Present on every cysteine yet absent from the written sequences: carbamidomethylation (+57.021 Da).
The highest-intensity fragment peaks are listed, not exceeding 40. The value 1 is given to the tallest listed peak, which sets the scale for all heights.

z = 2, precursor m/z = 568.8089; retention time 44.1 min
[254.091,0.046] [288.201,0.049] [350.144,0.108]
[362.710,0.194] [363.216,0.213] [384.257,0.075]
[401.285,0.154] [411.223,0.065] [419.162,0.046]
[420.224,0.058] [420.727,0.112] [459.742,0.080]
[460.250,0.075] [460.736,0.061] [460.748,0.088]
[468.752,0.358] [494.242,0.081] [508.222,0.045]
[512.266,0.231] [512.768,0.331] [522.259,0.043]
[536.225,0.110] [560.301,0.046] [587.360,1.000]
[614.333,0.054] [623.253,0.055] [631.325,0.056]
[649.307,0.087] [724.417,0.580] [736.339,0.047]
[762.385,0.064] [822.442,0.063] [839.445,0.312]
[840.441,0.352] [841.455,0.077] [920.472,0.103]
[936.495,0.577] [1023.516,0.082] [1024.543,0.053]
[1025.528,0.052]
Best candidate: LSPDHWILR
Probability: 0.99
Mods: none
Molecular formula: C53H81N15O13
Theoretical neutral mass: 1135.6138 Da
Error: -9.3 ppm
Bond coverage: 7 of 8
Measured neutral mass: 1135.603 Da
Peptide ends: one end was not made by the enzyme
Order not fixed by the main ion series: L8-R9
Peak labels:
* 288.201 = y2
* 350.144 = internal PDH
* 362.710 = y5 2+
* 384.257 = y3-NH3
* 401.285 = y3
* 411.223 = y6-H2O 2+
* 420.224 = y6 2+
* 459.742 = y7-H2O 2+
* 468.752 = y7 2+
* 512.266 = y8 2+
* 560.301 = p-NH3 2+
* 587.360 = y4
* 649.307 = internal PDHWI
* 724.417 = y5
* 736.339 = b6
* 762.385 = internal PDHWIL
* 839.445 = y6
* 936.495 = y7
* 1023.516 = y8

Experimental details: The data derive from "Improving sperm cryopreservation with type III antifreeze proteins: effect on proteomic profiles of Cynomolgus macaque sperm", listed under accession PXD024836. Recorded for this sample: organism: Macaca fascicularis; material: sperm. Proteins were proteolysed with trypsin. Spectrometer: timsTOF Pro.